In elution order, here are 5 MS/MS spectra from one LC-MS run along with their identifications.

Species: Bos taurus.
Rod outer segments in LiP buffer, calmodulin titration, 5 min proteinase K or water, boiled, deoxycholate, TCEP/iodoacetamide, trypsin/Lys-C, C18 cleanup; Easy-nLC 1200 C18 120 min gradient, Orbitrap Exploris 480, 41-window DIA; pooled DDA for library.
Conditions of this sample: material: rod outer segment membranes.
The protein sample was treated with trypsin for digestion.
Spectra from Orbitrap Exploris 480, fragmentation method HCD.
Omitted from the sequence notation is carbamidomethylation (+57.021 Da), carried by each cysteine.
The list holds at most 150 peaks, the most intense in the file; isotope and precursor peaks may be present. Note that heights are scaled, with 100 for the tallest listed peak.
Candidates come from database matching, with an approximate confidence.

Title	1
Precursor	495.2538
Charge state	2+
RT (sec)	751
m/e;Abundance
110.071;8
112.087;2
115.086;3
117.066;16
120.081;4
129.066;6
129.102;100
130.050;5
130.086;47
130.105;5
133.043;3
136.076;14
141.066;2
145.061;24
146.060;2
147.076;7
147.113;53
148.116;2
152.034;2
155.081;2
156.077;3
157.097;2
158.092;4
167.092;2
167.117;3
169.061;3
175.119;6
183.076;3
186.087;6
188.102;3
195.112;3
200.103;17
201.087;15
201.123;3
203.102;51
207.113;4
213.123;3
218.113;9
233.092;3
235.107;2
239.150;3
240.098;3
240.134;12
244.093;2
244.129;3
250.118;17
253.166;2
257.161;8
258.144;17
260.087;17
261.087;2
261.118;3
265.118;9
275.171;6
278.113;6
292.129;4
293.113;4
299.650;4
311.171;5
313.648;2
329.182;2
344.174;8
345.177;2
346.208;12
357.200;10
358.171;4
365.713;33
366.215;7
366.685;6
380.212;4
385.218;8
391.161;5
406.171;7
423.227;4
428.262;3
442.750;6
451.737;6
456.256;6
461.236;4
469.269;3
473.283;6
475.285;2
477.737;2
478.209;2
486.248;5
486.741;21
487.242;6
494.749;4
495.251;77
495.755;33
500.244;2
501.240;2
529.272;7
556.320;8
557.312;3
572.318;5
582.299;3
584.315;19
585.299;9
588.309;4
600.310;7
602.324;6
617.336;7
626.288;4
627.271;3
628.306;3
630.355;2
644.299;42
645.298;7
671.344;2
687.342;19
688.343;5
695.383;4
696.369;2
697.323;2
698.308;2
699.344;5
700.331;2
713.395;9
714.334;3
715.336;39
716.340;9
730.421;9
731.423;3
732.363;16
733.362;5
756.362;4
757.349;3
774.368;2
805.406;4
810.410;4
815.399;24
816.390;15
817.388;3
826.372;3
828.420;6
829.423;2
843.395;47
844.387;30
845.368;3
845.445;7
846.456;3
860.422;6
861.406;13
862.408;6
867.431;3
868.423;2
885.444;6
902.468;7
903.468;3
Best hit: SGDLRDAQK
Estimated probability: 99%
Measured neutral mass: 988.493 Da | Order not fixed by the main ion series: none
Peak assignments: imm. R-NH3 at 112.087, a2 at 117.066, y1-H2O at 129.102, y1-NH3 at 130.086, y1-H2O isotope at 130.105, b2 at 145.061, y1 at 147.113, y1 isotope at 148.116, int AQ at 200.103, y2-H2O at 257.161, y2-NH3 at 258.144, b3 at 260.087, y2 at 275.171, b6-H2O 2+ at 313.648, y3-NH3 at 329.182, y3 at 346.208, y6-NH3 2+ at 357.200, b7 2+ at 358.171, y6 2+ at 365.713, y6 2+ isotope at 366.215, int DLR at 385.218, y7 2+ at 423.227, y8 2+ at 451.737, int LRDA at 456.256, y4 at 461.236, precursor-H2O 2+ at 486.248, precursor-NH3 2+ at 486.741, precursor-NH3 2+ isotope at 487.242, precursor 2+ at 495.251, precursor 2+ isotope at 495.755, int DLRD at 500.244, b5 at 529.272, y5-NH3 at 600.310, y5 at 617.336, b6-H2O at 626.288, b6-NH3 at 627.271, b6 at 644.299, b6 isotope at 645.298, a7 at 687.342, a7 isotope at 688.343, b7-H2O at 697.323, b7-NH3 at 698.308, y6-NH3 at 713.395, b7 at 715.336, b7 isotope at 716.340, y6 at 730.421, y6 isotope at 731.423, a8 at 815.399, b8-NH3 at 826.372, y7-NH3 at 828.420, y7-NH3 isotope at 829.423, b8 at 843.395, y7 at 845.445, y7 isotope at 846.456, y8-NH3 at 885.444, y8 at 902.468, y8 isotope at 903.468

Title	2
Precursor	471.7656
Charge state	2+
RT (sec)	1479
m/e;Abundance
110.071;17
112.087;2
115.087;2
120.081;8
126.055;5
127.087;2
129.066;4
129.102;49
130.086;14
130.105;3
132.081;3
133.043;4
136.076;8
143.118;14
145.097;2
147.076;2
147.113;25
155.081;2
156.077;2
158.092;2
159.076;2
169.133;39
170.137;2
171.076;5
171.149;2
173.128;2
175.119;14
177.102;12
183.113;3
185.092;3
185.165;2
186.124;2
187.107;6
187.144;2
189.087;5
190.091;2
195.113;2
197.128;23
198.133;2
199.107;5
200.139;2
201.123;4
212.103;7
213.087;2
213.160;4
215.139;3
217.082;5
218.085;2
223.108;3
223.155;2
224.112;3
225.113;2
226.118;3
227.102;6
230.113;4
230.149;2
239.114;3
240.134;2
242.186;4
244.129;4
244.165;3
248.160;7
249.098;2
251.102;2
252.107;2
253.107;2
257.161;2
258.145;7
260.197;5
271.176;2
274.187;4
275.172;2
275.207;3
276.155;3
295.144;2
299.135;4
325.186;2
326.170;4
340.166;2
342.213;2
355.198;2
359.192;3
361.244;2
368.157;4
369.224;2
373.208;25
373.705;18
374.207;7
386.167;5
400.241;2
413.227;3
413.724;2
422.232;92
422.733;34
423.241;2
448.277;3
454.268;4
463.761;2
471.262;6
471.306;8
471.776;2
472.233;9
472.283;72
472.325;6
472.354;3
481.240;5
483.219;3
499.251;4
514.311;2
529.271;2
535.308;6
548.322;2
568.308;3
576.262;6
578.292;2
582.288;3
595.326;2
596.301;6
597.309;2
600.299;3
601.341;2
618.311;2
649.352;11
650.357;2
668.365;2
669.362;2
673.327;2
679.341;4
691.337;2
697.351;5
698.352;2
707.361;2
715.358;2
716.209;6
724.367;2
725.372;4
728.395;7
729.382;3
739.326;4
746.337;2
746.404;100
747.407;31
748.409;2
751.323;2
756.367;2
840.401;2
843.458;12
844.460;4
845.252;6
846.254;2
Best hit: VPPNSSLTK
Estimated probability: 99%
From protein: S-arrestin (SAG, P08168) | Residues: 268-276 | Protein's organism: Bos taurus | Measured neutral mass: 941.517 Da | Order not fixed by the main ion series: none
Peak assignments: y1-H2O at 129.102, y1-NH3 at 130.086, y1-H2O isotope at 130.105, y1 at 147.113, a2 at 169.133, a2 isotope at 170.137, int SL-CO at 173.128, int SL-H2O at 183.113, int LT-CO at 187.144, int PP at 195.113, b2 at 197.128, b2 isotope at 198.133, int SL at 201.123, int PN at 212.103, int LT at 215.139, y2-H2O at 230.149, y2 at 248.160, int PNS at 299.135, y3 at 361.244, int PNSS at 386.167, y8-H2O 2+ at 413.227, y8 2+ at 422.232, y8 2+ isotope at 422.733, y4 at 448.277, int PPNSS at 483.219, int PNSSL at 499.251, y5 at 535.308, b6 at 582.288, int PPNSSL at 596.301, int PPNSSL isotope at 597.309, int PNSSLT at 600.299, y6 at 649.352, y6 isotope at 650.357, y7-H2O at 728.395, y7-NH3 at 729.382, y7 at 746.404, y7 isotope at 747.407, y7 2nd isotope at 748.409, y8 at 843.458, y8 isotope at 844.460

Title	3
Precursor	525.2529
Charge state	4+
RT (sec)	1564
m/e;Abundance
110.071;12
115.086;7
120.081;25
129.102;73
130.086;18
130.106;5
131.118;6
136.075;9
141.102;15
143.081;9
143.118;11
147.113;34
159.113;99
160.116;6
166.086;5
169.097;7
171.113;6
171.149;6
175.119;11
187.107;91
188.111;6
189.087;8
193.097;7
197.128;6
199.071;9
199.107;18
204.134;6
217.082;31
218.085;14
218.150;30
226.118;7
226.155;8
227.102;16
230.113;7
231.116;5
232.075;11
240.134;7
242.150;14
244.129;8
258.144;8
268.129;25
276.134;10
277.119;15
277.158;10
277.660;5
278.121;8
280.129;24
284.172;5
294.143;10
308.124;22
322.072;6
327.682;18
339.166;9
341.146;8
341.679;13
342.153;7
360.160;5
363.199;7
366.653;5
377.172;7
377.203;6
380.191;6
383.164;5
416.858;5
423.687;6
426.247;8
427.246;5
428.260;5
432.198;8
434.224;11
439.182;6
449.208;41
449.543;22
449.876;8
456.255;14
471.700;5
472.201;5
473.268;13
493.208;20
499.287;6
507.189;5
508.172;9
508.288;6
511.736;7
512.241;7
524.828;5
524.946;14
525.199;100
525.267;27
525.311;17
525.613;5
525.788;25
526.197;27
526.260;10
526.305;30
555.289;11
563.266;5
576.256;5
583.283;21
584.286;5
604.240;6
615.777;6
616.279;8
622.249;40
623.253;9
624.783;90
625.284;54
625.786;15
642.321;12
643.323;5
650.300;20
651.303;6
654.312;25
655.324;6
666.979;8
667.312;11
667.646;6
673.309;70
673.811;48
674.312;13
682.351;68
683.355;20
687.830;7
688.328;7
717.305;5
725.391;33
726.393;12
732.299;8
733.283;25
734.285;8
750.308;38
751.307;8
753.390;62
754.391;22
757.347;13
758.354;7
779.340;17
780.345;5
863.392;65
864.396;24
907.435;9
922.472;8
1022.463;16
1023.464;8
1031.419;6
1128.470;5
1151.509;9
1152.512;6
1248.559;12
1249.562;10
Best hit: VAREPEAPPEDKESESEAK
Estimated probability: 99%
From protein: Phosphatidate cytidylyltransferase 2 (CDS2, A0JNC1) | Residues: 8-26 | Protein's organism: Bos taurus | Measured neutral mass: 2096.982 Da | Order not fixed by the main ion series: R3-E4, S16-E17
Peak assignments: y1-H2O at 129.102, y1-NH3 at 130.086, y1-H2O isotope at 130.106, a2 at 143.118, y1 at 147.113, b2 at 171.113, y2 at 218.150, b5 2+ at 277.158, b5 2+ isotope at 277.660, b6 2+ at 341.679, y11 3+ at 416.858, a4 at 428.260, y4 at 434.224, int PPED at 439.182, y12 3+ at 449.208, y12 3+ isotope at 449.543, y12 3+ 2nd isotope at 449.876, b4 at 456.255, y9 2+ at 511.736, y9 2+ isotope at 512.241, y5 at 563.266, y10 2+ at 576.256, y11-H2O 2+ at 615.777, y11-H2O 2+ isotope at 616.279, y11 2+ at 624.783, y11 2+ isotope at 625.284, y11 2+ 2nd isotope at 625.786, y6 at 650.300, y6 isotope at 651.303, y18 3+ at 666.979, y18 3+ isotope at 667.312, y18 3+ 2nd isotope at 667.646, y12 2+ at 673.309, y12 2+ isotope at 673.811, y12 2+ 2nd isotope at 674.312, b6 at 682.351, b6 isotope at 683.355, a7 at 725.391, a7 isotope at 726.393, b7 at 753.390, b7 isotope at 754.391, y7 at 779.340, y7 isotope at 780.345, y8 at 907.435, y9 at 1022.463, y9 isotope at 1023.464, y10 at 1151.509, y10 isotope at 1152.512, y11 at 1248.559, y11 isotope at 1249.562

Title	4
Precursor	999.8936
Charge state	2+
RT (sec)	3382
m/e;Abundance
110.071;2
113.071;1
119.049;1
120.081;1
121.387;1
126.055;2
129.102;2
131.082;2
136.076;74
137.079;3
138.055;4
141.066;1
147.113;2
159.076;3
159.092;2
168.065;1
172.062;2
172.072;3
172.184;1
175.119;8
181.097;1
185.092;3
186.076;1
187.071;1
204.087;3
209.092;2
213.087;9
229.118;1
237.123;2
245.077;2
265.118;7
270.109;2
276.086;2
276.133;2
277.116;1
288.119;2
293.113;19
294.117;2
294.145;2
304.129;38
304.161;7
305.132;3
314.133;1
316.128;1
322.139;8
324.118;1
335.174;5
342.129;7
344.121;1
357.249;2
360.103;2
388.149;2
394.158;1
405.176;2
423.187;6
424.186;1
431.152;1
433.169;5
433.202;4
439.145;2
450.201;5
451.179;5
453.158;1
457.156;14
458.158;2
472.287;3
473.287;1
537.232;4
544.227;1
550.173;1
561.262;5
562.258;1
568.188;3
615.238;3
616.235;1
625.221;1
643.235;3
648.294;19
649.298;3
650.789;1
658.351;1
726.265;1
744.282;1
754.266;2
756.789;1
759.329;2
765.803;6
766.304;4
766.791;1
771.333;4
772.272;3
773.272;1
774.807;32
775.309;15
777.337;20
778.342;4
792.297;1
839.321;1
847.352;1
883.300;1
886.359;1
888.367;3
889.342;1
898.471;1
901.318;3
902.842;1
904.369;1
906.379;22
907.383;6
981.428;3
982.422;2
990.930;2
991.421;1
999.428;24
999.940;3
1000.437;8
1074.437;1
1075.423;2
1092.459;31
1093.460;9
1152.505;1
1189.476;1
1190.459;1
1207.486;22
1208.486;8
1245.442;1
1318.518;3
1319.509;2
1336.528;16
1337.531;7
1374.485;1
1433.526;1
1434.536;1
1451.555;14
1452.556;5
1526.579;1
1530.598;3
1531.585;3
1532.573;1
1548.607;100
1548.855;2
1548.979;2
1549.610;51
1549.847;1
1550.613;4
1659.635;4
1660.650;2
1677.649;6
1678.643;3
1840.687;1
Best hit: GTYEPDEDWEESQEER
Estimated probability: 99%
From protein: Aquaporin-5 (AQP5, F1N5Z0) | Residues: 365-380 | Protein's organism: Bos taurus | Measured neutral mass: 1997.773 Da | Order not fixed by the main ion series: G1-T2
Peak assignments: a2 at 131.082, imm. Y at 136.076, imm. Y isotope at 137.079, b2-H2O at 141.066, b2 at 159.076, imm. W at 159.092, y1 at 175.119, int PD-CO at 185.092, int PD at 213.087, int TY-CO at 237.123, int DE at 245.077, int TY at 265.118, int YE at 293.113, int YE isotope at 294.117, a3 at 294.145, b3-H2O at 304.129, y2 at 304.161, b3-H2O isotope at 305.132, int WE at 316.128, b3 at 322.139, int EPD-H2O at 324.118, int EPD at 342.129, int DED at 360.103, int TYE at 394.158, a4 at 423.187, b4-H2O at 433.169, y3 at 433.202, b4 at 451.179, int PDED at 457.156, int PDED isotope at 458.158, y4 at 561.262, int PDEDW at 643.235, y5 at 648.294, y5 isotope at 649.298, y6-H2O at 759.329, y12-H2O 2+ at 765.803, y12-H2O 2+ isotope at 766.304, y12 2+ at 774.807, y12 2+ isotope at 775.309, y6 at 777.337, y6 isotope at 778.342, b7 at 792.297, y13 2+ at 839.321, y7-H2O at 888.367, y7 at 906.379, y7 isotope at 907.383, y8-NH3 at 1075.423, y8 at 1092.459, y8 isotope at 1093.460, y9-H2O at 1189.476, y9-NH3 at 1190.459, y9 at 1207.486, y9 isotope at 1208.486, y10-H2O at 1318.518, y10 at 1336.528, y10 isotope at 1337.531, y11-NH3 at 1434.536, y11 at 1451.555, y11 isotope at 1452.556, y12-H2O at 1530.598, y12 at 1548.607, y12 isotope at 1549.610, y12 2nd isotope at 1550.613, y13-H2O at 1659.635, y13-H2O isotope at 1660.650, y13 at 1677.649, y13 isotope at 1678.643

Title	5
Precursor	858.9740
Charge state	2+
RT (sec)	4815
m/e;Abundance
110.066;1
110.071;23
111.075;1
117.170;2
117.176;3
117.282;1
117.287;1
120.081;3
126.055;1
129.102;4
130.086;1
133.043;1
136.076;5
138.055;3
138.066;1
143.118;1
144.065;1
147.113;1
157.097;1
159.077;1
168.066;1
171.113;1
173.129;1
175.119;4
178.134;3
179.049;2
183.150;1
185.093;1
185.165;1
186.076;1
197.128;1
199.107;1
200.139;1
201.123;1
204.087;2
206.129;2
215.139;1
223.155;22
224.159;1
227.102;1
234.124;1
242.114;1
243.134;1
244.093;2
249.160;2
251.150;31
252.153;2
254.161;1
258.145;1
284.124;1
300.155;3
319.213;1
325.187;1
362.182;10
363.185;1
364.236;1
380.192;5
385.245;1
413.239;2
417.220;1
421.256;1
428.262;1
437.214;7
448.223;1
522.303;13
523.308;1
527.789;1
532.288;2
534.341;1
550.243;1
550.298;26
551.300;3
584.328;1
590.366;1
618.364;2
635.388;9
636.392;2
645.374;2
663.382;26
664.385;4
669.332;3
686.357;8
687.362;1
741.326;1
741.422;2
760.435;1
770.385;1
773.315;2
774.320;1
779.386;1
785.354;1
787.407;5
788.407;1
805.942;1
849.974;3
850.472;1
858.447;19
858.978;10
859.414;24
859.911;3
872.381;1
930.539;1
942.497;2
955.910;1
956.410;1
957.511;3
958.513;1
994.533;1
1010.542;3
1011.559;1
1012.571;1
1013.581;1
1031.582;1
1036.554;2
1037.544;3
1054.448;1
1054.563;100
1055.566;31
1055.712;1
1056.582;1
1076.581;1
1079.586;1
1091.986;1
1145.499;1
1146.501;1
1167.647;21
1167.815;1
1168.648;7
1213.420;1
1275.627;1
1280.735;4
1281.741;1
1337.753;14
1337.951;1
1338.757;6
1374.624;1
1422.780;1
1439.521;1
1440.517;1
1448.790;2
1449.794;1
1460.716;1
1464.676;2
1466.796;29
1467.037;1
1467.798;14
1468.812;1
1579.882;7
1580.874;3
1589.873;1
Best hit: HLEGLLPVATPTAGGQR
Estimated probability: 99%
From protein: Solute carrier family 38 member 3 (SLC38A3, A0AAA9SJW7) | Residues: 57-73 | Protein's organism: Bos taurus | Measured neutral mass: 1715.933 Da | Order not fixed by the main ion series: V8-A9, P11-A13, G14-Q16
Peak assignments: imm. H at 110.071, imm. H isotope at 111.075, int GL-CO at 143.118, int GL at 171.113, y1 at 175.119, int PV at 197.128, int TP at 199.107, int LE-CO at 215.139, a2 at 223.155, a2 isotope at 224.159, int LE at 243.134, b2 at 251.150, b2 isotope at 252.153, int LEG at 300.155, b3-H2O at 362.182, b3-H2O isotope at 363.185, b3 at 380.192, int LEGL at 413.239, y4 at 417.220, b4 at 437.214, a5 at 522.303, a5 isotope at 523.308, y11 2+ at 527.789, b5-H2O at 532.288, b5 at 550.298, b5 isotope at 551.300, y12 2+ at 584.328, a6 at 635.388, a6 isotope at 636.392, b6-H2O at 645.374, b6 at 663.382, b6 isotope at 664.385, y7-NH3 at 669.332, y7 at 686.357, y7 isotope at 687.362, b7 at 760.435, y8-NH3 at 770.385, y8 at 787.407, y8 isotope at 788.407, precursor-H2O 2+ at 849.974, precursor-H2O 2+ isotope at 850.472, precursor 2+ at 858.978, b9 at 930.539, y10 at 957.511, y10 isotope at 958.513, b10-H2O at 1013.581, b10 at 1031.582, y11-H2O at 1036.554, y11-NH3 at 1037.544, y11 at 1054.563, y11 isotope at 1055.566, y12 at 1167.647, y12 isotope at 1168.648, y13 at 1280.735, y13 isotope at 1281.741, y14 at 1337.753, y14 isotope at 1338.757, y15-H2O at 1448.790, y15-H2O isotope at 1449.794, y15 at 1466.796, y15 isotope at 1467.798, y15 2nd isotope at 1468.812, y16 at 1579.882, y16 isotope at 1580.874